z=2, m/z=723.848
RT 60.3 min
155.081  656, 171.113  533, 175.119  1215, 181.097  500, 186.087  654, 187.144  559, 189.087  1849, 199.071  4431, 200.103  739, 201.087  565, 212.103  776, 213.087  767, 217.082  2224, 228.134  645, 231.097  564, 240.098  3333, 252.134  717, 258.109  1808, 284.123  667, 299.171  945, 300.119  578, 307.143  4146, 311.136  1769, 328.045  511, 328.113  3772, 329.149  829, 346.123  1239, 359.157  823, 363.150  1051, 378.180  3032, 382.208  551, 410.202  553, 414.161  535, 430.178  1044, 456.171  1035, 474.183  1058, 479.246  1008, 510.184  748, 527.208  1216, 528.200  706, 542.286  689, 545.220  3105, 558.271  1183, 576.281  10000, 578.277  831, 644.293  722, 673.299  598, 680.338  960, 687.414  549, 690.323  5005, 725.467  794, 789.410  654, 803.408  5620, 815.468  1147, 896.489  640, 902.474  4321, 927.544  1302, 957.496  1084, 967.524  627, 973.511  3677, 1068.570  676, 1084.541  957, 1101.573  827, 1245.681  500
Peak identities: y2 = 307.143 | y3 = 378.180 | y5 = 576.281 | y6 = 690.323 | y7 = 803.408 | y8 = 902.474 | y9 = 973.511 | y10 = 1101.573 | b2 = 217.082 | b3 = 346.123 | b4 = 474.183 | b5 = 545.220 | b6 = 644.293 | y5-H2O = 558.271 | y6-NH3 = 673.299 | y10-NH3 = 1084.541 | y10-H2O++ = 542.286 | b2-H2O = 199.071 | b3-H2O = 328.113 | b4-H2O = 456.171 | b5-H2O = 527.208 | a2 = 189.087 | int. AV = 171.113 | int. QA = 200.103 | int. NP = 212.103 | int. TE-H2O = 213.087 | int. LN = 228.134 | int. TE = 231.097 | int. EQ-H2O = 240.098 | int. EQ = 258.109 | int. QAV = 299.171 | int. TEQ = 359.157 | int. PTAC(+57.02) = 430.178
Top hit: DTEQAVLNPTAC(+57.02)K (secure, 99%)
Modifications: carbamidomethylation on C12
Molecular formula: C59H99N17O23S
Monoisotopic mass: 1445.6820 Da
Explained intensity: 75%
Backbone bonds with an ion: 9 of 12
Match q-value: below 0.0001
Measured neutral mass: 1445.681 Da

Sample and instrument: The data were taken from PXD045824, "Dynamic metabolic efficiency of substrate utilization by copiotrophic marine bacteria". The study covers Alteromonas macleodii and Ruegeria pomeroyi DSS-3. The sample: strain: DSS-3; material: cells; medium: acetate. Enzymatic digestion was performed using trypsin. The experiment used Orbitrap Fusion as its mass spectrometer.